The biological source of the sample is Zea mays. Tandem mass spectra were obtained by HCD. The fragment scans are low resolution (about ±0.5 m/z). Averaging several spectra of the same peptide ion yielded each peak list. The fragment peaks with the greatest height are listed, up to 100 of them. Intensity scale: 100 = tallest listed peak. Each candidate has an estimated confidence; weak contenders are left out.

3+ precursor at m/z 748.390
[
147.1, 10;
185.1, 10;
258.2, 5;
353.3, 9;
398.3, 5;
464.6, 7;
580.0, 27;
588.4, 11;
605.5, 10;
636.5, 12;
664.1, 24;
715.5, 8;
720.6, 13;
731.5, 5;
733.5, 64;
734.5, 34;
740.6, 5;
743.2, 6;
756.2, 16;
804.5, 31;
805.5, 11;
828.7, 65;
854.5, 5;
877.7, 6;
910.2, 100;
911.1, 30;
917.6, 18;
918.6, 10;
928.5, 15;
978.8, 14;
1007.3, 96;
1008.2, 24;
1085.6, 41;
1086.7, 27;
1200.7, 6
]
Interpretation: MVGHYWLRDPALAPNSFLR
Match confidence: 0.99
Modifications: none
Formula: C104H155N29O25S
Calculated monoisotopic mass: 2242.1470 Da
Explained intensity: 81%
Bond coverage: 9 of 18
Residues the ladder does not order: M1-V2, G3-H4, W6-R8, P10-A11, N15-R19
Peak labels: b(9)++ at 580.0; b(5) at 588.4; y(5) at 636.5; b(11)++ at 664.1; y(6)-H2O at 715.5; b(12)++ at 720.6; y(6) at 733.5; y(6) isotope at 734.5; b(13)++ at 756.2; y(7) at 804.5; y(7) isotope at 805.5; y(14)++ at 828.7; y(15)++ at 910.2; y(8) at 917.6; y(8) isotope at 918.6; y(16)++ or b(17)++ at 978.8; y(17)++ at 1007.3; y(10) at 1085.6; y(10) isotope at 1086.7; y(11) at 1200.7